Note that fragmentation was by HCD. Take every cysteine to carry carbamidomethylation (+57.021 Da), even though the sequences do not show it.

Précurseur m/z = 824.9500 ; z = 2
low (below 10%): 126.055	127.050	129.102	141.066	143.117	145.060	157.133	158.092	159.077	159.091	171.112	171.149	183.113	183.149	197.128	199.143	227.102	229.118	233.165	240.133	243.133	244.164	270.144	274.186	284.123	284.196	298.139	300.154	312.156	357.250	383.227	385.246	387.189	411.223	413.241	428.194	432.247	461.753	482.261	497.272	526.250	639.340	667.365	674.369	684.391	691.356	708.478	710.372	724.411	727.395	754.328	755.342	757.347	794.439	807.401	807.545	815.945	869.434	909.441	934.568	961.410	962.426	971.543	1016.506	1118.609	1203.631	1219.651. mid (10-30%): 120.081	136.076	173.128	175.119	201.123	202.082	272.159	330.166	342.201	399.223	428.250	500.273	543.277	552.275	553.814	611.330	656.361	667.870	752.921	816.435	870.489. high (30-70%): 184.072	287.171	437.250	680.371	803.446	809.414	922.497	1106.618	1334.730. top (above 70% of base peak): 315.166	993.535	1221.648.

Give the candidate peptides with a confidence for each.
#1 (carb)-TGLLDLALEKDYVR (prob. 99%)

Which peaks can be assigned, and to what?
175.119 (y(1) +R), 274.186 (y(2) +V), 437.250 (y(3) +Y), 552.275 (y(4) +D), 680.371 (y(5) +K), 809.414 (y(6) +E), 922.497 (y(7) +L), 461.753 (y(7)^2), 993.535 (y(8) +A), 497.272 (y(8)^2), 1106.618 (y(9) +L), 553.814 (y(9)^2), 1221.648 (y(10) +D), 611.330 (y(10)^2), 1334.730 (y(11) +L), 667.870 (y(11)^2), 724.411 (y(12)^2 +L), 752.921 (y(13)^2 +G), 145.060 (b(1) +(carb)-T), 202.082 (b(2) +G), 315.166 (b(3) +L), 428.250 (b(4) +L), 543.277 (b(5) +D), 656.361 (b(6) +L), 727.395 (b(7) +A), 158.092 (y(1)-17), 1203.631 (y(10)-18), 184.072 (b(2)-18), 287.171 (a(3)), 815.945 (parent-18^2), 816.435 (parent-17^2), 143.117 (int. GL-28), 171.112 (int. GL), 201.123 (int. LD-28), 229.118 (int. LD), 243.133 (int. LE), 284.196 (int. GLL), 300.154 (int. DLA), 342.201 (int. LLD), 399.223 (int. GLLD), 413.241 (int. LDLA), 136.076 (imm(Y))